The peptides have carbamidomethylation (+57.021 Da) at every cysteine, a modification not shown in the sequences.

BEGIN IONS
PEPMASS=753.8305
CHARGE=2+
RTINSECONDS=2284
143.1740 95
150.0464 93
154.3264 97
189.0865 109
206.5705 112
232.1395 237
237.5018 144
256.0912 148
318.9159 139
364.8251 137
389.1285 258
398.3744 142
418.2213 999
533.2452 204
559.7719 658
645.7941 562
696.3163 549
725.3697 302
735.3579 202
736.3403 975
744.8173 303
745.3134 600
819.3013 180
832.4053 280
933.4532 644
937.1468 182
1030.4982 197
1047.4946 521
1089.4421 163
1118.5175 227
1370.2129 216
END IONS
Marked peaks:
- y2, 232.1395
- y3, 418.2213
- y4, 533.2452
- y7, 832.4053
- y8, 933.4532
- y9, 1047.4946
- y10++, 559.7719
- y12++, 645.7941
- y13++, 696.3163
- b4, 389.1285
- b11, 1089.4421
- b3-H2O, 256.0912
- a2, 189.0865
- precursor-NH3++, 745.3134
Peptide call: DTGDANTNGKDWGR [99%]
Modifications: none; Formula: C60H91N21O25; Theoretical neutral mass: 1505.6495 Da; Precursor mass error: -2.0 ppm; From protein: Protein LYRIC (MTDH, Q86UE4); Neutral mass: 1505.646 Da; Stretches of unproven order: G3-D4, N8-K10, G13-R14

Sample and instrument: In terms of species, the sample is from Homo sapiens. Which fragmentation method? HCD.